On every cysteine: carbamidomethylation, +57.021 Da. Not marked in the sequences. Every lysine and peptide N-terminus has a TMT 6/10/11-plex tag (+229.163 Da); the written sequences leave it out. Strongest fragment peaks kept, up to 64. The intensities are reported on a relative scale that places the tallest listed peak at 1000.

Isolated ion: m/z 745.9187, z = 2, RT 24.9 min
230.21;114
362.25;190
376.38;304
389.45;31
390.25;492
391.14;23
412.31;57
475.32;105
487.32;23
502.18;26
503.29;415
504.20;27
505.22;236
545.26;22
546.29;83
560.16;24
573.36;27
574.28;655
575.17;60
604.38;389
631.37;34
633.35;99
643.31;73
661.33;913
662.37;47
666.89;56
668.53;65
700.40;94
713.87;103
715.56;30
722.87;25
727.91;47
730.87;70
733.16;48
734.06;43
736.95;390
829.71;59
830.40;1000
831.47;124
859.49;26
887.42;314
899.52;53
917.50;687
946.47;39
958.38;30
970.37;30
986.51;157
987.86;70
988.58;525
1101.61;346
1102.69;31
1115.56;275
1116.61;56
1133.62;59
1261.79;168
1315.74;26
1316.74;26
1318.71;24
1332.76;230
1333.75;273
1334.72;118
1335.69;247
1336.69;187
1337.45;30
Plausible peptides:
- CLASPEVEK 99%
Modified residues: only the fixed ones
Precursor error: +0.8 ppm
From protein: CWF19-like protein 1 (Cwf19l1, Q8CI33)
Location: 330-338
Order not shown by the fragments: P5-E6
Fragment ions: 362.25 -> a1; 376.38 -> y1; 390.25 -> b1; 391.14 -> b1 iso1; 475.32 -> a2; 487.32 -> y2-H2O; 503.29 -> b2; 504.20 -> b2 iso1; 505.22 -> y2; 546.29 -> a3; 574.28 -> b3; 575.17 -> b3 iso1; 604.38 -> y3; 633.35 -> a4; 643.31 -> b4-H2O; 661.33 -> b4; 662.37 -> b4 iso1; 736.95 -> p-H2O++; 830.40 -> y5; 831.47 -> y5 iso1; 859.49 -> a6; 887.42 -> b6; 899.52 -> y6-H2O; 917.50 -> y6; 986.51 -> b7; 988.58 -> y7; 1101.61 -> y8; 1102.69 -> y8 iso1; 1115.56 -> b8; 1116.61 -> b8 iso1

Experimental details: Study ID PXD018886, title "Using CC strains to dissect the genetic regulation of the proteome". Derived from Mus musculus. Sample conditions: material: liver; strain: Collaborative Cross inbred strains (mixed); mixed: 10 Collaborative Cross mice of both sexes plus pooled reference channel. Proteins were proteolysed with trypsin. Peptides were fragmented with CID and the spectra were recorded on Orbitrap Fusion Lumos. Expect fragment mass errors of up to 0.5 m/z.